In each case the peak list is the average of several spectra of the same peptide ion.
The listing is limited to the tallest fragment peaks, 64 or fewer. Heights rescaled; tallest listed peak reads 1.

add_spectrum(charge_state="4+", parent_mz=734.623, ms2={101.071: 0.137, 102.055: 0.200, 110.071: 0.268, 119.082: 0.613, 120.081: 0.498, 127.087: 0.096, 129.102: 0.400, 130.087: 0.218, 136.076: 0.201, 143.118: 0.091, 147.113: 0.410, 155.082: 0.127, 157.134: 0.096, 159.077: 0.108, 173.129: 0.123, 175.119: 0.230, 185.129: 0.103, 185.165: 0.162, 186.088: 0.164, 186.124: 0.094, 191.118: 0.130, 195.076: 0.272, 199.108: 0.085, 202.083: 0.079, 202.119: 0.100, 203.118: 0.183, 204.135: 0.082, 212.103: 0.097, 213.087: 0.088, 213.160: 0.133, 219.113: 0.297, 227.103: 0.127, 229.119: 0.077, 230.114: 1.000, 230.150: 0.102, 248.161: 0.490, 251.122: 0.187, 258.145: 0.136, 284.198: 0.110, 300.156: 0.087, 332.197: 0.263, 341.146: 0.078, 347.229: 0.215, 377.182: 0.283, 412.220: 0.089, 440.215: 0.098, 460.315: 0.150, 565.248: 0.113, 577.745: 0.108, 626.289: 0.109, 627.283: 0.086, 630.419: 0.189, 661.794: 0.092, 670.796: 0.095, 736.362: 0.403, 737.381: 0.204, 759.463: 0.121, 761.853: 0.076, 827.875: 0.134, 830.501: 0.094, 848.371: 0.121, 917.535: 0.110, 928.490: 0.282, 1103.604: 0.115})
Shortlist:
1) TQFM[Oxidation]GPEGVANVSLSNIAGESAEGLLVTK [0.90]
Calculated monoisotopic mass: 2934.4645 Da | Backbone bonds with an ion: 11 of 28 | Order taken from the database: T1-Q2, M4-A18, G19-E20, G24-L25
Fragment assignments: 101.071 (Imm-Q), 102.055 (Imm-E), 120.081 (Imm-F), 129.102 (y1-H2O), 130.087 (y1-NH3), 147.113 (y1), 202.119 (a2), 212.103 (b2-H2O), 213.087 (b2-NH3), 230.114 (b2), 230.150 (y2-H2O), 248.161 (y2), 284.198 (GLL internal), 300.156 (EGL internal), 341.146 (GPEG internal), 347.229 (y3), 377.182 (b3), 460.315 (y4), 630.419 (y6), 759.463 (y7), 830.501 (y8), 917.535 (y9), 1103.604 (y11)

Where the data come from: The specimen is from Escherichia coli. The method of fragmentation was HCD.